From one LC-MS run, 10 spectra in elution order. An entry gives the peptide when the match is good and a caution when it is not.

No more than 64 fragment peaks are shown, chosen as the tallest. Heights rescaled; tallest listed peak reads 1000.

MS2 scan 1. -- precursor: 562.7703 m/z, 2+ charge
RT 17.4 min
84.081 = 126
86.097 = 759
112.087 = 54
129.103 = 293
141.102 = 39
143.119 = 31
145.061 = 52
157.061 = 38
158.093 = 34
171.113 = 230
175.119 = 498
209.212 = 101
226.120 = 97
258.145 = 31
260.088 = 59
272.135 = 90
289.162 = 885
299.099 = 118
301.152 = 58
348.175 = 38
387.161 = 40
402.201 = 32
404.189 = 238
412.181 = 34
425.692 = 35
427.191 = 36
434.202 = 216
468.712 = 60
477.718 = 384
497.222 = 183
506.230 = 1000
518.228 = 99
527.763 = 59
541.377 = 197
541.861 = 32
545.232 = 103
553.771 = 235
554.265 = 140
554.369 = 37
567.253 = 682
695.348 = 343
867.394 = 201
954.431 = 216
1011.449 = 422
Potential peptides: {"IGSD(cam)KYNDR": 0.75, "anything else": 0.25}
Marked peaks: y(1) 175.12 | y(3) 404.19 | y(4) 567.25 | y(5) 695.35 | y(5) 2+ 348.18 | y(6) 867.39 | y(6) 2+ 434.20 | y(7) 954.43 | y(7) 2+ 477.72 | y(8) 1011.45 | y(8) 2+ 506.23 | b(2) 171.11 | b(3) 258.15 | y(1)-NH3 158.09 | y(2)-H2O 272.14 | y(3)-NH3 387.16 | y(6)-NH3 2+ 425.69 | y(7)-H2O 2+ 468.71 | y(8)-H2O 2+ 497.22 | b(4)-H2O 412.18 | a(2) 143.12 | p-H2O 2+ 553.77 | internal-GS 145.06 | internal-SD(cam) 260.09 | internal-D(cam)K 301.15 | imm K-NH3 84.08 | imm L/I 86.10 | imm R-NH3 112.09

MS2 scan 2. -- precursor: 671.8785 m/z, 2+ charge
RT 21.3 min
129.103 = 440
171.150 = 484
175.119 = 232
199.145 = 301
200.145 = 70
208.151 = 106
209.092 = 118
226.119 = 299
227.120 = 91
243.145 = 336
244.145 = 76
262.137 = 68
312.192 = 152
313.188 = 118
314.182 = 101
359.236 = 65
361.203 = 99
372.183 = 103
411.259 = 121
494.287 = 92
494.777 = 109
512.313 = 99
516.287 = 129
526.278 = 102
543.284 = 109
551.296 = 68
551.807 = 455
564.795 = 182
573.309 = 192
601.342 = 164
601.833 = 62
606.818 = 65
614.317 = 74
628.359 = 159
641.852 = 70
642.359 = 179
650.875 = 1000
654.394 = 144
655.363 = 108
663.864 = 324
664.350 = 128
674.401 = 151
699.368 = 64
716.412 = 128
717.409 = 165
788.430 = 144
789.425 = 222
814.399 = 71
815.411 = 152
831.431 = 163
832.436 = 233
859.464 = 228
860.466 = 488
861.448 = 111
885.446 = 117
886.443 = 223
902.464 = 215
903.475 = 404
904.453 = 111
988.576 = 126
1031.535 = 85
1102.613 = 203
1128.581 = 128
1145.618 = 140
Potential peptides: {"VVNKADGK(carb)EIAR": 0.45, "VVNKADGK(carb)ELAR": 0.45, "anything else": 0.10}
Mass alone cannot separate the I and L versions.
Marked peaks (first sequence): y(1) 175.12 | y(3) 359.24 | y(6) 716.41 | y(7) 831.43 | y(8) 902.46 | b(2) 199.15 | b(3) 313.19 | b(5) 512.31 | b(6) 2+ 314.18 | y(5)-NH3 642.36 | y(6)-NH3 699.37 | y(7)-NH3 814.40 | y(8)-NH3 885.45 | a(2) 171.15

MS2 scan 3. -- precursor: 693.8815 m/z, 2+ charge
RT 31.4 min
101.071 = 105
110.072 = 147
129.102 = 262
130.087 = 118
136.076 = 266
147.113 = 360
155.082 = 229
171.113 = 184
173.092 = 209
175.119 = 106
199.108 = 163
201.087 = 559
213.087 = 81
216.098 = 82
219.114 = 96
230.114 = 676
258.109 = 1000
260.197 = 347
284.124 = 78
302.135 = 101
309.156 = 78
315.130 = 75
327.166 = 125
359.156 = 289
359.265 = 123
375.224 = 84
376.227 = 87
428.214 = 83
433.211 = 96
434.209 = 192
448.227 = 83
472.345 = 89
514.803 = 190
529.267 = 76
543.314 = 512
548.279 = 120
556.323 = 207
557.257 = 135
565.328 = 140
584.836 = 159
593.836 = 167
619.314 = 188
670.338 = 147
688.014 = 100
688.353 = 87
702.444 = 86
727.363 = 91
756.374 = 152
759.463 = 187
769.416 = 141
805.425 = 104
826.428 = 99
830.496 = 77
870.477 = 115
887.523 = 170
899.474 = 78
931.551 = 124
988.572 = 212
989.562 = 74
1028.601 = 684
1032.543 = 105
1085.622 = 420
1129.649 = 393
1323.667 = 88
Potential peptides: none found

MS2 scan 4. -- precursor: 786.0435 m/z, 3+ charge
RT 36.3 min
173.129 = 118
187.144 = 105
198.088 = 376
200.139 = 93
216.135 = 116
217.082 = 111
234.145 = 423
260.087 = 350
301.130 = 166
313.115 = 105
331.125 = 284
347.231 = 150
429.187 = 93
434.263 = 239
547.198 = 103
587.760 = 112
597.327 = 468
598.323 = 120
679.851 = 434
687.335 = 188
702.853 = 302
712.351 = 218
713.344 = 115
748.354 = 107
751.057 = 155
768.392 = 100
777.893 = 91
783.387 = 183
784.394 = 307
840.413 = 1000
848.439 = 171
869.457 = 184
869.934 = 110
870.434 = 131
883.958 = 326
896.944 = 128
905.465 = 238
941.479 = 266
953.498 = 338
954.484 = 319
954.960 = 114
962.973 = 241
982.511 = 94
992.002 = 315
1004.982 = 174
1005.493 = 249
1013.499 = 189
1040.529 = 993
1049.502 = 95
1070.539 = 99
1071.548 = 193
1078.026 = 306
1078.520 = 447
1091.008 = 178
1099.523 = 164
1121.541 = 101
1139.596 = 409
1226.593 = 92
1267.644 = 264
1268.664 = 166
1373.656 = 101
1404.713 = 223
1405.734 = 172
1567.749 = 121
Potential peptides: {"ASGDTDAK(carb)YHQVSLGADYSLSK": 0.90}
Elemental formula: C100H154N28O38; Explained intensity: 61%; Cleavages seen: 18 of 21
Marked peaks: y(2) 234.15 | y(3) 347.23 | y(4) 434.26 | y(5) 597.33 | y(6) 712.35 | y(7) 783.39 | y(8) 840.41 | y(9) 953.50 | y(10) 1040.53 | y(11) 1139.60 | y(12) 1267.64 | y(13) 1404.71 | y(13) 2+ 702.85 | y(14) 2+ 784.39 | y(15) 2+ 869.93 | y(16) 2+ 905.47 | y(17) 2+ 962.97 | y(18) 2+ 1013.50 | y(20) 2+ 1099.52 | b(4) 331.13 | b(6) 547.20 | y(2)-H2O 216.14 | y(16)-NH3 2+ 896.94 | y(18)-NH3 2+ 1004.98 | y(20)-NH3 2+ 1091.01 | b(3)-H2O 198.09 | b(4)-H2O 313.12 | internal-DT 217.08 | internal-SGD 260.09 | internal-YH 301.13 | internal-YHQ 429.19 | y(15) 2+ isotope 870.43

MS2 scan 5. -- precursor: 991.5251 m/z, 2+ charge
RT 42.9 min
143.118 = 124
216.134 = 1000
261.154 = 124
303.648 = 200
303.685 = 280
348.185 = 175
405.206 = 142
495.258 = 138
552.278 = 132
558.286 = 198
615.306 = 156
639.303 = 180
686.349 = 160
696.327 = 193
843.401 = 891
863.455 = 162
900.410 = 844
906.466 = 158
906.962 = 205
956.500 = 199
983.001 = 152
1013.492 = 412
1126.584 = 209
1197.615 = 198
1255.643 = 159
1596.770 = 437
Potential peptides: no peptide assigned

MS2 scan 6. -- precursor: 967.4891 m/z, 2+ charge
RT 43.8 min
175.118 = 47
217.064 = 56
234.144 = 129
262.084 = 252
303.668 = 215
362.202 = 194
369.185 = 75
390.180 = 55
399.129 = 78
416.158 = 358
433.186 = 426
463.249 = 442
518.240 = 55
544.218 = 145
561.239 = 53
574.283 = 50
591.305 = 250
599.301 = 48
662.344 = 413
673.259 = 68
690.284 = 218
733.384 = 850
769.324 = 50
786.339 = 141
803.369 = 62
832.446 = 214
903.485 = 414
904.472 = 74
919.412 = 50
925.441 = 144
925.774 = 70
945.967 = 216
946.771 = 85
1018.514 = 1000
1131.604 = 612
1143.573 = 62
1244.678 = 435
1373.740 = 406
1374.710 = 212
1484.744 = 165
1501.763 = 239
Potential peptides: {"M(ox)NK(carb)QELIDAVAAQTGASK": 0.90}
Elemental formula: C79H136N24O30S; Explained intensity: 79%; Cleavages seen: 14 of 17; Protein: Bacterial DNA-binding family protein (hupB, A0A081V8L5); Residues: 1-18
Marked peaks: y(2) 234.14 | y(4) 362.20 | y(5) 463.25 | y(6) 591.31 | y(7) 662.34 | y(8) 733.38 | y(9) 832.45 | y(10) 903.49 | y(11) 1018.51 | y(12) 1131.60 | y(13) 1244.68 | y(15) 1501.76 | b(2) 262.08 | b(3) 433.19 | b(4) 561.24 | b(5) 690.28 | b(6) 803.37 | y(6)-NH3 574.28 | y(15)-NH3 1484.74 | b(3)-CH4SO 369.19 | b(3)-NH3 416.16 | b(4)-NH3 544.22 | b(5)-NH3 673.26 | b(6)-NH3 786.34

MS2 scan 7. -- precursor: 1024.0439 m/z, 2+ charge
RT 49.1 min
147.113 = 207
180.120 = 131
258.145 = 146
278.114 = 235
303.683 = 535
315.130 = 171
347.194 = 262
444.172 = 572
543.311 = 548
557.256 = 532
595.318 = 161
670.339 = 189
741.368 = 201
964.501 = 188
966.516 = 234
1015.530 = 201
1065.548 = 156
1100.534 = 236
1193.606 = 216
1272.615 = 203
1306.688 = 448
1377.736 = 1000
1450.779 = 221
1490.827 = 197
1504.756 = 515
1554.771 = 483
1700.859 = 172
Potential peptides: no confident match

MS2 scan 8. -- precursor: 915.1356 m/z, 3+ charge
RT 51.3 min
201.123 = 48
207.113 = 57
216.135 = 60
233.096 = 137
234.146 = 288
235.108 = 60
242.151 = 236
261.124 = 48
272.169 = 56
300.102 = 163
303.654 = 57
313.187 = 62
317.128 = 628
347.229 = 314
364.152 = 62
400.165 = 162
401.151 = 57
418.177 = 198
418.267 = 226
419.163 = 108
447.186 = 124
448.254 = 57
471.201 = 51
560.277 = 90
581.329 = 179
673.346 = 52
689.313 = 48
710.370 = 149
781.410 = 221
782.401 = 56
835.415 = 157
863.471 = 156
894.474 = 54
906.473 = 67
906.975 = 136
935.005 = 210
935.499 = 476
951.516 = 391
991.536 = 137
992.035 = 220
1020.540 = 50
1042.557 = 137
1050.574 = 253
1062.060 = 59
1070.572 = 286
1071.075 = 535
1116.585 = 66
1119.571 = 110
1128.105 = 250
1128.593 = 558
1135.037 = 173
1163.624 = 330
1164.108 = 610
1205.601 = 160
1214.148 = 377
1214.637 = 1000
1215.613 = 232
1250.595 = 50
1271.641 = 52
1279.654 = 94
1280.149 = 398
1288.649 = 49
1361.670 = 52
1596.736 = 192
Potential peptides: {"NAMTANGTLASGN(deam)RYAVVGIAEYALSK": 0.75, "NAMTAN(deam)GTLASGNRYAVVGIAEYALSK": 0.15, "anything else": 0.10}
Positional isomers that this scan does not fully resolve.
Protein: Porin (VL15_21575, A0A0J5WPH5); Residues: 309-335
Marked peaks (first sequence): y(2) 234.15 | y(3) 347.23 | y(4) 418.27 | y(5) 581.33 | y(6) 710.37 | y(7) 781.41 | y(9) 951.52 | y(18) 2+ 935.50 | y(19) 2+ 992.04 | y(20) 2+ 1042.56 | y(21) 2+ 1071.08 | y(25) 2+ 1279.65 | b(3) 317.13 | b(4) 418.18 | y(2)-H2O 216.14 | y(4)-NH3 2+ 201.12 | y(21)-H2O 2+ 1062.06 | y(22)-NH3 2+ 1119.57 | b(3)-NH3 300.10 | b(4)-H2O 400.17 | b(4)-NH3 401.15 | b(5)-H2O 471.20 | internal-YA-CO 207.11 | internal-MT 233.10 | internal-YA 235.11 | internal-GIA 242.15 | internal-AEY 364.15

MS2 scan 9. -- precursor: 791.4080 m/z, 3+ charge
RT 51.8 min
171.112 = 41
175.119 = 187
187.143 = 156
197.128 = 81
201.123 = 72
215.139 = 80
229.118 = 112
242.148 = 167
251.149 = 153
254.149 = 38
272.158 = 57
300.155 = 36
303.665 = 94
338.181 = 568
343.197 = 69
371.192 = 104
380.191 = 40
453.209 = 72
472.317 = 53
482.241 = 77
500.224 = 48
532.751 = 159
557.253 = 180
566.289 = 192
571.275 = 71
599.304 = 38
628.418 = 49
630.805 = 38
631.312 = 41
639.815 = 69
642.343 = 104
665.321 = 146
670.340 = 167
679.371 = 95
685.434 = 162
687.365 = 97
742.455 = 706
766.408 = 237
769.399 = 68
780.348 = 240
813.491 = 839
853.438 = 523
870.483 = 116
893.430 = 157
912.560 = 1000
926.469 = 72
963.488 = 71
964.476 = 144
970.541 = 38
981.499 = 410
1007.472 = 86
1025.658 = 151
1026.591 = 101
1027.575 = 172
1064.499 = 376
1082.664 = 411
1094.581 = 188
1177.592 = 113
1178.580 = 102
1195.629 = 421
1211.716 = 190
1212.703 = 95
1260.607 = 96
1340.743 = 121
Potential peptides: not identified

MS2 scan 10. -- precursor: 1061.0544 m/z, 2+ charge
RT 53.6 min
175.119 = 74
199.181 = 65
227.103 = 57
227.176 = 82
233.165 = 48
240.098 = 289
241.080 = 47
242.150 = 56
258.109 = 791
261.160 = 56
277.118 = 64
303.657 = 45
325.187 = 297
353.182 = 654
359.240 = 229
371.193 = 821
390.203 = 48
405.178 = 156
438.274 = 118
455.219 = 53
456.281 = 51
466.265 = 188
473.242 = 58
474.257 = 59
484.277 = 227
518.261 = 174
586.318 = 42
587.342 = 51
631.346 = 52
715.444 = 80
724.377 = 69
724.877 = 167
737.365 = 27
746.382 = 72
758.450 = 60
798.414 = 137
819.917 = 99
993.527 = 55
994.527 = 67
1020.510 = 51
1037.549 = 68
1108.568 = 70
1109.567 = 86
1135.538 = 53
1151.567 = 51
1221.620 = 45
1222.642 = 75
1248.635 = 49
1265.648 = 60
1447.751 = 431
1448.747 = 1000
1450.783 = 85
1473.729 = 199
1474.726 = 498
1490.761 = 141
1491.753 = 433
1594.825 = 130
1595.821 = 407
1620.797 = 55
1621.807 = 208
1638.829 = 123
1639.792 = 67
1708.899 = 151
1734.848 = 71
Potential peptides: no confident match

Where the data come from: Species of origin: Burkholderia sp. H5.7(2011). Conditions of this sample: strain: SRS-46; genome: SAMN08567954; material: cells; treatment: uranyl nitrate; dose: 1000 µM uranium; time: 1 day; medium: 4 M medium with 0.04% yeast extract. Protease used: trypsin. Mass spectrometer: Q Exactive.